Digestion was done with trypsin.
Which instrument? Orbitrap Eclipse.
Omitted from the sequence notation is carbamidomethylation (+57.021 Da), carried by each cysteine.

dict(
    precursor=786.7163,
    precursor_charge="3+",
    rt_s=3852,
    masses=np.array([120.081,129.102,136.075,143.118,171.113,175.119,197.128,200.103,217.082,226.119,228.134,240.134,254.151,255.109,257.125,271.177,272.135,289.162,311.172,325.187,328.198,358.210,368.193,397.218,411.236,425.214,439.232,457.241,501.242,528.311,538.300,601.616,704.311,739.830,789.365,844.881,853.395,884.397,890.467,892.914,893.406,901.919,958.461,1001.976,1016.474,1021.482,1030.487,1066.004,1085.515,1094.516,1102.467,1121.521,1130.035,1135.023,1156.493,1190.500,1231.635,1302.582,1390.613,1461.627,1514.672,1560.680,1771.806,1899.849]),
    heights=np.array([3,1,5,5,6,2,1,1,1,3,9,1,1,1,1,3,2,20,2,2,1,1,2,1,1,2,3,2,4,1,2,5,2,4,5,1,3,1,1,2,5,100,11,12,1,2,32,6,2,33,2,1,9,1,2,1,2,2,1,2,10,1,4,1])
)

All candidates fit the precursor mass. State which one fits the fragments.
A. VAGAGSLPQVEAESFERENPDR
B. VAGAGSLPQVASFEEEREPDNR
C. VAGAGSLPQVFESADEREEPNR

B, i.e. VAGAGSLPQVASFEEEREPDNR. The counts of b and y ions that match are 14 for A, 16 for B and 14 for C.

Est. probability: 99%
Peak annotations:
  120.081 F immonium
  143.118 a2
  171.113 b2
  175.119 y1
  200.103 int. AGA
  226.119 int. PQ
  228.134 b3
  257.125 int. AGAG
  272.135 y2-NH3
  289.162 y2
  325.187 int. PQV
  425.214 b6-H2O
  501.242 y4
  538.300 b7-H2O
  704.311 y11^2
  739.830 y12^2
  789.365 y13^2
  844.881 y14-NH3^2
  853.395 y14^2
  892.914 y15-H2O^2
  893.406 y15-NH3^2
  901.919 y15^2
  958.461 y16^2
  1001.976 y17^2
  1021.482 y18-H2O^2
  1030.487 y18^2
  1066.004 y19^2
  1085.515 y20-H2O^2
  1094.516 y20^2
  1121.521 y21-NH3^2
  1130.035 y21^2
  1156.493 y9-NH3
  1302.582 y10-H2O
  1461.627 y12-NH3
  1560.680 y13-NH3